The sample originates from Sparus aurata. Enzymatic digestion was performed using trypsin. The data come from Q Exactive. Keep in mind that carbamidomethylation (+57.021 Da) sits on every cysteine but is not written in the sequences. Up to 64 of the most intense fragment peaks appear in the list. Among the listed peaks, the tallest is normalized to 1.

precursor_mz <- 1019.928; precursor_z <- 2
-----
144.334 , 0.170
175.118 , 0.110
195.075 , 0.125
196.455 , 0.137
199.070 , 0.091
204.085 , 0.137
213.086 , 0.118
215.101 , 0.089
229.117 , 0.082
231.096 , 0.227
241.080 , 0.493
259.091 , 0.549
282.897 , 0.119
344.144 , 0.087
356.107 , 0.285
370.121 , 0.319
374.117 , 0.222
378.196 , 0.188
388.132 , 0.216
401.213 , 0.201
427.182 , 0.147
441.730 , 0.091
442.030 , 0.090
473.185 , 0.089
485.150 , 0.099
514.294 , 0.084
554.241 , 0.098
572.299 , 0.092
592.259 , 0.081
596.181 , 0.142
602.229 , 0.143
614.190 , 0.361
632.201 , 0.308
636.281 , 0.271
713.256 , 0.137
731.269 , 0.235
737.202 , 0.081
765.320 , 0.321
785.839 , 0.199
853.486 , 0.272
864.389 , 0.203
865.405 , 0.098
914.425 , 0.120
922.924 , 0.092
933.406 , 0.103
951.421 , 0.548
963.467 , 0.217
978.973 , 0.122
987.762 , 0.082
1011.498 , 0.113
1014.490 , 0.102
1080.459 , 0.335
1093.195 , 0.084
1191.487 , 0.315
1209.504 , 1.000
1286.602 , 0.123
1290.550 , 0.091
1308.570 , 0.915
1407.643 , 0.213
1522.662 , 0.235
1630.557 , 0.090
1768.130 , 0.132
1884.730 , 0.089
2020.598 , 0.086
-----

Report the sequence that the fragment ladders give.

For the precursor at m/z 1019.928 in charge state 2+, the neutral mass is 2037.841 Da.

For the y series, read from the C-terminus and start from water plus a proton (19.018):
y? 378.196: +359.178 = a gap of unknown composition
y? 636.281: +258.085 = a mass that would fit E + E
y? 765.320: +129.039 = E
y? 864.389: +99.069 = V
y? 951.421: +87.032 = S
y? 1080.459: +129.038 = E
y? 1209.504: +129.045 = E
y? 1308.570: +99.066 = V
y? 1407.643: +99.073 = V
y? 1522.662: +115.019 = D
Remainder from the last y ion to MH+: 516.19 = a gap of unknown composition

b series, read from the N-terminus, beginning at a proton (1.007):
b2 259.091: +258.084 = a mass that would fit E + E
b3 388.132: +129.041 = E
b5 632.201: +244.069 = perhaps D + E, or M(+15.99) + P (order unknown)
b6 731.269: +99.068 = V

Joining the ladders at b 388.132 and y 1522.662: 129.06 = E

That gives [258.084 Da]EEDVVEESVE[258.085 Da][359.178 Da]; these steps do not settle the rest.

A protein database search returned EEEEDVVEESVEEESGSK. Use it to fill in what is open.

EE weighs 258.085, for the gap of 258.084.
EE weighs 258.085, for the gap of 258.085.
SGSK weighs 359.180, for the gap of 359.178.
Its calculated mass is 2037.839 Da, and the precursor gives 2037.841.

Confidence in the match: 0.99
Assignments: 215.101 internal DV, 229.117 internal VE, 231.096 a2, 241.080 b2-H2O, 259.091 b2, 344.144 internal EDV, 356.107 internal EED-H2O, 370.121 b3-H2O, 374.117 internal EED, 378.196 y4, 388.132 b3, 473.185 internal EEDV, 614.190 b5-H2O, 632.201 b5, 636.281 y6, 713.256 b6-H2O, 731.269 b6, 765.320 y7, 864.389 y8, 933.406 y9-H2O, 951.421 y9, 1080.459 y10, 1191.487 y11-H2O, 1209.504 y11, 1290.550 y12-H2O, 1308.570 y12, 1407.643 y13, 1522.662 y14